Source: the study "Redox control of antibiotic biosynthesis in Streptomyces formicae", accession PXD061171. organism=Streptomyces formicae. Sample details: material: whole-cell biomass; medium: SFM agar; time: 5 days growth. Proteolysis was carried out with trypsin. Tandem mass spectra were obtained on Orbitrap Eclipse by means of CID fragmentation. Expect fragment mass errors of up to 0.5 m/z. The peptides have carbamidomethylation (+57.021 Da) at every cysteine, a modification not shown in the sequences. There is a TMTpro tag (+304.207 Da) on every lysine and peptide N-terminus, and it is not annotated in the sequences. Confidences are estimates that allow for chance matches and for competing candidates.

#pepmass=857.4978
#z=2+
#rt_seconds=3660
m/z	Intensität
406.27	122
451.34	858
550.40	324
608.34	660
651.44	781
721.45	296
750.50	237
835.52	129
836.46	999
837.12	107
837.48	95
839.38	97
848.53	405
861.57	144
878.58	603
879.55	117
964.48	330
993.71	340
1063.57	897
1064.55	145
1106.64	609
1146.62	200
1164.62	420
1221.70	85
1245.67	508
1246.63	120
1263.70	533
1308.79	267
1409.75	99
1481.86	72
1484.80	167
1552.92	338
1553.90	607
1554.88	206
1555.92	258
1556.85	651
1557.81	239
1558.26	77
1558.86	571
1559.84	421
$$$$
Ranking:
1) TSDIDQVTVK, probability 99%
PTMs: only the fixed ones | Formula: C62[13C]14H130N14[15N]4O25 | Calculated mass: 1712.9806 Da | Precursor error: +0.3 ppm | Intensity explained: 70% | Protein: Protein YobA (KY5_3983, A0A291QBC0) | Protein positions: 633-642 | Species: Streptomyces formicae | Residues whose order the peaks leave open: none
Peak annotations: y1 (451.34) | y2 (550.40) | y3 (651.44) | y4 (750.50) | y5 (878.58) | y6 (993.71) | y7 (1106.64) | y8 (1221.70) | y9 (1308.79) | b1 (406.27) | b3 (608.34) | b4 (721.45) | b5 (836.46) | b6 (964.48) | b7 (1063.57) | b8 (1164.62) | b9 (1263.70) | y5-NH3 (861.57) | b8-H2O (1146.62) | b9-H2O (1245.67) | prec-H2O(2+) (848.53) | y5 isotope (879.55) | b7 isotope (1064.55)